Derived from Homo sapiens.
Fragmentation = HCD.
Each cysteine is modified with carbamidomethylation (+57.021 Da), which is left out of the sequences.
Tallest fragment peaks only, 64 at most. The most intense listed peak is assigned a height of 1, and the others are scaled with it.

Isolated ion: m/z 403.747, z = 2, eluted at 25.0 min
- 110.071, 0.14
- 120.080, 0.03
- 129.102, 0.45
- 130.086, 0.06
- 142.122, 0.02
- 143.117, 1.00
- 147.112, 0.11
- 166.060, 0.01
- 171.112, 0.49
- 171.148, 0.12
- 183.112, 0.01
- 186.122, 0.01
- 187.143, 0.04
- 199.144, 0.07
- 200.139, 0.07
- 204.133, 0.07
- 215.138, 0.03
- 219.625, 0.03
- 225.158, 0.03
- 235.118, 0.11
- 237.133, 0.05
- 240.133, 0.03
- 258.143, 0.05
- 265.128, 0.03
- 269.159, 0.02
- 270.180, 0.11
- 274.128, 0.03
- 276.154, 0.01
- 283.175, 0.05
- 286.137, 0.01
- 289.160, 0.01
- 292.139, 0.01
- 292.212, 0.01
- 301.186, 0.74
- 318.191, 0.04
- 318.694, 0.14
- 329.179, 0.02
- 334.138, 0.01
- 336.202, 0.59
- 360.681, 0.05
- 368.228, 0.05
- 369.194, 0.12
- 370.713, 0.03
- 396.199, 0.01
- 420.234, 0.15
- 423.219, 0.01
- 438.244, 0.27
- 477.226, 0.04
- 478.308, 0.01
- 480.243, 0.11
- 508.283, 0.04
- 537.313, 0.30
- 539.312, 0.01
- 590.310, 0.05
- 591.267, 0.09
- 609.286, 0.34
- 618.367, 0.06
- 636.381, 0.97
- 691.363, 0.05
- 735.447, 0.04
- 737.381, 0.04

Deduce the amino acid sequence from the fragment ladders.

From precursor m/z 403.747 and charge 2+, the neutral mass comes to 805.479 Da.

The y-ion series, read from the C-terminus, with a start of 19.018 (water plus a proton):
y1 147.112: +128.094 = K
y2 204.133: +57.021 = G
y3 301.186: +97.053 = P
y4 438.244: +137.058 = H
y5 537.313: +99.069 = V
y6 636.381: +99.068 = V
y7 735.447: +99.066 = V
Interval from the last y ion to the full peptide (MH+): 71.04 = A

b series (read from the N-terminus; start 1.007, a proton):
b2 171.112: +170.105 = a gap consistent with A + V, or G + L/I
b3 270.180: +99.068 = V

The spectrum matches AVVVHPGK, whose calculated mass is 805.481 Da.

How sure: 0.99
Annotation: imm H (110.07) | y1-H2O (129.10) | y1-NH3 (130.09) | a2 (143.12) | y1 (147.11) | b2 (171.11) | internal-VV-CO (171.15) | y2-H2O (186.12) | internal-VV (199.14) | y2 (204.13) | y4²⁺ (219.63) | internal-HP (235.12) | internal-VH (237.13) | y5²⁺ (269.16) | b3 (270.18) | y3-H2O (283.18) | internal-HPG (292.14) | y3 (301.19) | y6²⁺ (318.69) | internal-VVH (336.20) | y7²⁺ (368.23) | y4-H2O (420.23) | y4 (438.24) | y5 (537.31) | y6 (636.38) | y7 (735.45)